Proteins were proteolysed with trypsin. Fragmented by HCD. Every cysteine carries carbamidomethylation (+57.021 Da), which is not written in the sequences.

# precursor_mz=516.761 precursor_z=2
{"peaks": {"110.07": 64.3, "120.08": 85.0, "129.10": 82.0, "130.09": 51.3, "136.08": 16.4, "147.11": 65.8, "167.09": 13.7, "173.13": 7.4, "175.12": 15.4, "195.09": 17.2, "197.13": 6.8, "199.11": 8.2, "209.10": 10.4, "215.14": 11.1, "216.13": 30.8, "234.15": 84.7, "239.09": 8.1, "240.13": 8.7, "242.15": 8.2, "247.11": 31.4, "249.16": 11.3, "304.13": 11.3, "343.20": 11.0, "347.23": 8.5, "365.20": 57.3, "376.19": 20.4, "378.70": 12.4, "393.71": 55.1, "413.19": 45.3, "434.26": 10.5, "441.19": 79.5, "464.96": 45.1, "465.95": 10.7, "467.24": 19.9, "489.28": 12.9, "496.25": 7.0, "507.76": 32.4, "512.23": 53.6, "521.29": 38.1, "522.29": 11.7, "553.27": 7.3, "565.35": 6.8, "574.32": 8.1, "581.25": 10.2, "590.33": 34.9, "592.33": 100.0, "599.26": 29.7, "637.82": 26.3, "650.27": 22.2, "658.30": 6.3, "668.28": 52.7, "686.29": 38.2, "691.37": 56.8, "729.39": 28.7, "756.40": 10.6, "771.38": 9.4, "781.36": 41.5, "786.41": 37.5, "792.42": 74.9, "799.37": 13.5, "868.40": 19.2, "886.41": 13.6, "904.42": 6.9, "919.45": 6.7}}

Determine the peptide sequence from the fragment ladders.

From precursor m/z 516.761 and charge 2+, the neutral mass comes to 1031.507 Da.

In the y series, reading runs from the C-terminus and begins at water plus a proton (19.018):
y1 147.11: +128.09 = K
y2 234.15: +87.04 = S
y3 347.23: +113.08 = L/I
y4 434.26: +87.03 = S
y5 521.29: +87.03 = S
y6 592.33: +71.04 = A
y7 729.39: +137.06 = H
y8 786.41: +57.02 = G
MH+ - last y ion: 246.10 = perhaps M(+15.99) + V (order unknown)

b series | from N-terminus | start H+ (1.007):
b2 247.11: +246.10 = perhaps M(+15.99) + V (order unknown)
b3 304.13: +57.02 = G
b4 441.19: +137.06 = H
b5 512.23: +71.04 = A
b6 599.26: +87.03 = S
b7 686.29: +87.03 = S
b8 799.37: +113.08 = L/I
b9 886.41: +87.04 = S
Final b -> MH+ less water: 128.09 = K

So far the sequence reads [gap 246.10]GHASSLSK, with masses in place of the unread parts. Each L may be isoleucine.

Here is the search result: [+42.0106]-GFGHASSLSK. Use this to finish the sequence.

[+42.0106]-GF weighs 246.100, for the gap of 246.10.
Whole peptide: calculated 1031.504 Da, measured 1031.507.

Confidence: secure
Annotated peaks:
mz,ion
110.07,H immonium
120.08,F immonium
129.10,y1-H2O
130.09,y1-NH3
147.11,y1
167.09,int. GH-CO
195.09,int. GH
209.10,int. HA
216.13,y2-H2O
234.15,y2
247.11,b2
304.13,b3
347.23,y3
365.20,y7++
393.71,y8++
413.19,a4
434.26,y4
441.19,b4
467.24,y9++
507.76,parent-H2O++
512.23,b5
521.29,y5
574.32,y6-H2O
581.25,b6-H2O
592.33,y6
599.26,b6
668.28,b7-H2O
686.29,b7
729.39,y7
771.38,a8
781.36,b8-H2O
786.41,y8
799.37,b8
868.40,b9-H2O
886.41,b9